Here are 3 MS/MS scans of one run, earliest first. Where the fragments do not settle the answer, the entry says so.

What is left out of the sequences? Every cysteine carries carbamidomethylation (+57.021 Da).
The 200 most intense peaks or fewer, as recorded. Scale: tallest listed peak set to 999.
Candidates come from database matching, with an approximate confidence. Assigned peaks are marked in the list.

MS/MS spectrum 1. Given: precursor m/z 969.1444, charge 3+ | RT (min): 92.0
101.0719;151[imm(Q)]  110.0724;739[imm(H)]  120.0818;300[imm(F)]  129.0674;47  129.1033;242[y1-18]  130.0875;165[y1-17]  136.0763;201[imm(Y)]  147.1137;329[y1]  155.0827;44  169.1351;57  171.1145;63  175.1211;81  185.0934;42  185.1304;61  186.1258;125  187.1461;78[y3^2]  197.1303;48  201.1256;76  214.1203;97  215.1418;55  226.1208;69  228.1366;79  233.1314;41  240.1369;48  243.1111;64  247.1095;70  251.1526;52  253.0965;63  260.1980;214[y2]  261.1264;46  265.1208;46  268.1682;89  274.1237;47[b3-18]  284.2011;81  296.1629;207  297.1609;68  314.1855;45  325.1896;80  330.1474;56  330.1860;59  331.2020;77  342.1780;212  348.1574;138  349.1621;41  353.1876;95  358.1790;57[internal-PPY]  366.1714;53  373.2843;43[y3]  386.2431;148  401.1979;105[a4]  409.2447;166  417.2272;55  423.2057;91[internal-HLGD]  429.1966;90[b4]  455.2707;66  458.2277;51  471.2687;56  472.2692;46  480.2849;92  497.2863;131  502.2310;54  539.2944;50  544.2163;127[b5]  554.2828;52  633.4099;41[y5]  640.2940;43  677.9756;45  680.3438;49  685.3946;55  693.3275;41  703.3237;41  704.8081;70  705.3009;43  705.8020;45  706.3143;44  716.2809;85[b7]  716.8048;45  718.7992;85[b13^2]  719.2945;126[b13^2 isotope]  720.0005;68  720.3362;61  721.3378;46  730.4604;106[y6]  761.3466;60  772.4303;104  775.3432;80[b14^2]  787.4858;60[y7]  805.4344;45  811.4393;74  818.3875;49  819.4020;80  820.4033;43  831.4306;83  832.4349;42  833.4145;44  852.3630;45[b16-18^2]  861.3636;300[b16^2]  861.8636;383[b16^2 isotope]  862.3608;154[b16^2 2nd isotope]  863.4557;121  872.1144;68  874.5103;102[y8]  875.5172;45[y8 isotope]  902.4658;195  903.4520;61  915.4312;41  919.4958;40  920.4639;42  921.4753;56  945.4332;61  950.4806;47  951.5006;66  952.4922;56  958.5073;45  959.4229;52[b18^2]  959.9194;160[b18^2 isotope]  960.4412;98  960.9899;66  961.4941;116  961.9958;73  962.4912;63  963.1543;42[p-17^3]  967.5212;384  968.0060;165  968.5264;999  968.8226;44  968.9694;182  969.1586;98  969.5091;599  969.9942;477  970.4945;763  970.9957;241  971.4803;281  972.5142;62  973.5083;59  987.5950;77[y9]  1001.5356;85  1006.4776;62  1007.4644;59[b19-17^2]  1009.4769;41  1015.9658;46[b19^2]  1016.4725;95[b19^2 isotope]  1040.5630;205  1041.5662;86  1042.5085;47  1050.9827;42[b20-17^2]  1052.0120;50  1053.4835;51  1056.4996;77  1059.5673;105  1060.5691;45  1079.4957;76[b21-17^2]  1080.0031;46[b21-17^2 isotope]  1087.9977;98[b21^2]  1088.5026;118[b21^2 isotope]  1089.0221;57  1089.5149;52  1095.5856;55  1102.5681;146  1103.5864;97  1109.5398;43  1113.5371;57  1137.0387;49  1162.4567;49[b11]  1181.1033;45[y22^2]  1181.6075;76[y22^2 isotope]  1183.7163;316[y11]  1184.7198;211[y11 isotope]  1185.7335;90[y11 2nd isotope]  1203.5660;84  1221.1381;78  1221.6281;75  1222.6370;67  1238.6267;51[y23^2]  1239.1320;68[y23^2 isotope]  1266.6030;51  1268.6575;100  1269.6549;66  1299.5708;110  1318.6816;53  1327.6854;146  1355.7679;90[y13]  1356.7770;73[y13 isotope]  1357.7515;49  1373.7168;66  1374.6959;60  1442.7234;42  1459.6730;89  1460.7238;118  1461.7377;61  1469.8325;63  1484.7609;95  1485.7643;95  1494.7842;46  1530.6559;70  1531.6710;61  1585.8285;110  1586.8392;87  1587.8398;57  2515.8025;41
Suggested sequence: GSFHDGDGFNQHHLGDPVISGPPYIIK picked at isotope +1 - 75%; alternatively GSFHDGDGFN(deam)QHHLGDPVISGPPYIIK - 10%
A deamidated peptide is hard to tell from a heavier isotope of the unmodified one.
Protein's organism: Candida albicans

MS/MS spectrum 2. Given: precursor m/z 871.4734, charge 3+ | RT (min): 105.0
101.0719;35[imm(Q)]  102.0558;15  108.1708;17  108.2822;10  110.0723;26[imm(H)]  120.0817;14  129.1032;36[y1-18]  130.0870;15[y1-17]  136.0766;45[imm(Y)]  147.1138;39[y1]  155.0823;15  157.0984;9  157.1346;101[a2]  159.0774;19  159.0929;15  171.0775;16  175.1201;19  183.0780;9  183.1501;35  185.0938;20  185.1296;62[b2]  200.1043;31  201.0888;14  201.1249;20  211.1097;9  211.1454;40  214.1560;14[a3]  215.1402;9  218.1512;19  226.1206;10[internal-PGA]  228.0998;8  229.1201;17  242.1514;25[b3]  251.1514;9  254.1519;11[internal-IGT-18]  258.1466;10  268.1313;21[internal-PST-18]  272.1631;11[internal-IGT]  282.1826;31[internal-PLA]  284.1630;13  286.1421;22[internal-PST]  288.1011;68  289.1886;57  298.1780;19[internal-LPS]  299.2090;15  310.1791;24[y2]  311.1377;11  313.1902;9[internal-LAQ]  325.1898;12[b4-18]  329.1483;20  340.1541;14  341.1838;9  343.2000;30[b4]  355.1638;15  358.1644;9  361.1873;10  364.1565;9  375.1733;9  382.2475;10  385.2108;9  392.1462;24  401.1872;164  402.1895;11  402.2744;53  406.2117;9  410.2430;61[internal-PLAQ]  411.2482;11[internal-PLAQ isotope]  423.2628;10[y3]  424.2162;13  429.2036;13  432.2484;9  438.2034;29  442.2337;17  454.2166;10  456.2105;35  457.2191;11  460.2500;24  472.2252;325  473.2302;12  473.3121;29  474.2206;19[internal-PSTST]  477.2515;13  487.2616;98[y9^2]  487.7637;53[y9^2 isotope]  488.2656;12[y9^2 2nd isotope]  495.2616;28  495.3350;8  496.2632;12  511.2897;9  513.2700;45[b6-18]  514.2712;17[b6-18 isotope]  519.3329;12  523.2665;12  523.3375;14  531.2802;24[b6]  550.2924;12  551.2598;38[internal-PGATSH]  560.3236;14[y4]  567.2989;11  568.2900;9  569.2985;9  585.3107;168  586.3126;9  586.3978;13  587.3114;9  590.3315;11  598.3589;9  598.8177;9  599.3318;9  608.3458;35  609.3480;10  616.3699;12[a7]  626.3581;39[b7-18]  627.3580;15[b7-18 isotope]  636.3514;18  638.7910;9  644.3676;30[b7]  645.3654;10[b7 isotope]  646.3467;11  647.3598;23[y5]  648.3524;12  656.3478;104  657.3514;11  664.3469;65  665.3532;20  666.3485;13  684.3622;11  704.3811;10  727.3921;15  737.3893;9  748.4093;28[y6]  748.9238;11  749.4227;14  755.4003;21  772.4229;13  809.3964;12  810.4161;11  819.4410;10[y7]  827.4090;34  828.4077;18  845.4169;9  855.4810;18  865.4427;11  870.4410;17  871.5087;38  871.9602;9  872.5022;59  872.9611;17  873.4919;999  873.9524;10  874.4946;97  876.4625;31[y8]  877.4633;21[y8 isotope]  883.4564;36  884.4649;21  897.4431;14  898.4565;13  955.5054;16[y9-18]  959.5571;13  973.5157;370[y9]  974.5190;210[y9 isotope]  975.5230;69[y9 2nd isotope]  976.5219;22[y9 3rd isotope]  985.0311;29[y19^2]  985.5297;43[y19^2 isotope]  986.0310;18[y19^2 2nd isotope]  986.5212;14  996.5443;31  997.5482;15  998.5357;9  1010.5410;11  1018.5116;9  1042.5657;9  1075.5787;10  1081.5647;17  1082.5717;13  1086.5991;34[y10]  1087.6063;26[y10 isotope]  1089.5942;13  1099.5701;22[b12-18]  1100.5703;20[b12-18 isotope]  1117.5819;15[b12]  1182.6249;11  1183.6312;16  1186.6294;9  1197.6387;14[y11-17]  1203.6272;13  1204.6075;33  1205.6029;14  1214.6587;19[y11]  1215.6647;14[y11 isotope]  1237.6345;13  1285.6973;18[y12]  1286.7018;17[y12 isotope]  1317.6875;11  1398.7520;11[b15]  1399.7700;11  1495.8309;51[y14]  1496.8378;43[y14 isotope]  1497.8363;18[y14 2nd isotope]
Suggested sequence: AIGTSTLPSTSTPLAQIPGATSHLYK - 99%
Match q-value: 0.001; Protein's organism: Candida albicans

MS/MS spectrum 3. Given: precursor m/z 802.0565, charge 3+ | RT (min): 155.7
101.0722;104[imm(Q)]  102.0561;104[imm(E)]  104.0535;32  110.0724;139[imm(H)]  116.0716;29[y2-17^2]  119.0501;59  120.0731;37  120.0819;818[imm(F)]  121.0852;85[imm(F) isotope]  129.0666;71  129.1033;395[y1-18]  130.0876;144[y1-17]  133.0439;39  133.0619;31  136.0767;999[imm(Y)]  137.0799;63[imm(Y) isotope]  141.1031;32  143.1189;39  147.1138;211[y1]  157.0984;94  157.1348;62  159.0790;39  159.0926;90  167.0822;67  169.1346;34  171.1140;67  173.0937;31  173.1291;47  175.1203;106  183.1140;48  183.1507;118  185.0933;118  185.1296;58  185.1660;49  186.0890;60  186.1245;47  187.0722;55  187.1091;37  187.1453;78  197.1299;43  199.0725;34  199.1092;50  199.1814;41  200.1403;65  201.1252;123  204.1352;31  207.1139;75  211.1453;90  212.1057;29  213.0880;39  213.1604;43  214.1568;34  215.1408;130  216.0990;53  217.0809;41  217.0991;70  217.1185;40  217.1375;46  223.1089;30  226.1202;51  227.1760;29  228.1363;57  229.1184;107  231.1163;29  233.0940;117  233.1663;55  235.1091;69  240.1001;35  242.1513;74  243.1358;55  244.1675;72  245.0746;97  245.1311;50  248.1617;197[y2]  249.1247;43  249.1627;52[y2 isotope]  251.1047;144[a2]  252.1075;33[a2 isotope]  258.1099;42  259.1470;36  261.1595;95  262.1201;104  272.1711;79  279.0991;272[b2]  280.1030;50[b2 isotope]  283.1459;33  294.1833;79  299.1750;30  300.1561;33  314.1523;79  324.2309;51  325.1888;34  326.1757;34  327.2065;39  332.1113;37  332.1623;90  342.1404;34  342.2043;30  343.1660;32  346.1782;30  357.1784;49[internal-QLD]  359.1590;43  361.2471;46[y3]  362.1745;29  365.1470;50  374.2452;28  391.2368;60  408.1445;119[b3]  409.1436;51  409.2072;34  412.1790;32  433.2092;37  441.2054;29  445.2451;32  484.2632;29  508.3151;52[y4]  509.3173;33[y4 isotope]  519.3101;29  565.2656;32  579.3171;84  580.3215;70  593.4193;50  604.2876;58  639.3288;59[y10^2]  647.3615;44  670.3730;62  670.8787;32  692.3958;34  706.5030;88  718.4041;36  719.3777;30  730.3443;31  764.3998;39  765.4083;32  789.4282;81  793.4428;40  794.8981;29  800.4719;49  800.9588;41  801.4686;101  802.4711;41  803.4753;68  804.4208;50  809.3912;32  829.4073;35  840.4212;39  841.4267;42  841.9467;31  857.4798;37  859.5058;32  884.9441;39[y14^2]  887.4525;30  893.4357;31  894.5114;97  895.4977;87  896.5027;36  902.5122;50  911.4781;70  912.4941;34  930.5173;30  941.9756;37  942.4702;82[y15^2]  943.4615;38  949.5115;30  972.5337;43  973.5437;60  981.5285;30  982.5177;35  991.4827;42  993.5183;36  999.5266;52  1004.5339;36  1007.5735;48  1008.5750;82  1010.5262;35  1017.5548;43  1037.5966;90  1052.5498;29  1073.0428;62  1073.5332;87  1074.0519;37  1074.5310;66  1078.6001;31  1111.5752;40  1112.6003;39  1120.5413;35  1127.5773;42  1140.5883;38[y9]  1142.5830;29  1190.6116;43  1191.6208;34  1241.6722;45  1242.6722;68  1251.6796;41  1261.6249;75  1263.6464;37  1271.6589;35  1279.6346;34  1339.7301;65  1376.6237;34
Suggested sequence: YDEIN(deam)SYLQHFEQLDFITK - 65%; alternatively YDEINSYLQ(deam)HFEQLDFITK - 10%; alternatively YDEINSYLQHFEQLDFITK picked at isotope +1 - 10%
A deamidated peptide is hard to tell from a heavier isotope of the unmodified one.
Protein's organism: Candida albicans

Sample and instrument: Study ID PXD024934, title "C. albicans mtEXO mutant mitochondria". This sample is of Candida albicans origin. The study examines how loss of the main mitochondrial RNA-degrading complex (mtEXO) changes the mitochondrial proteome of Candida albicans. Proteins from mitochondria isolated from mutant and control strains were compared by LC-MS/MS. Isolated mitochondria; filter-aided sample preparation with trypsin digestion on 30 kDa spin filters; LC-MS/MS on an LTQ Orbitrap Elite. Conditions of this sample: material: isolated mitochondria; extract: FASP trypsin digest. Proteins were cut into peptides with trypsin. Spectra from LTQ Orbitrap Elite, fragmentation method HCD.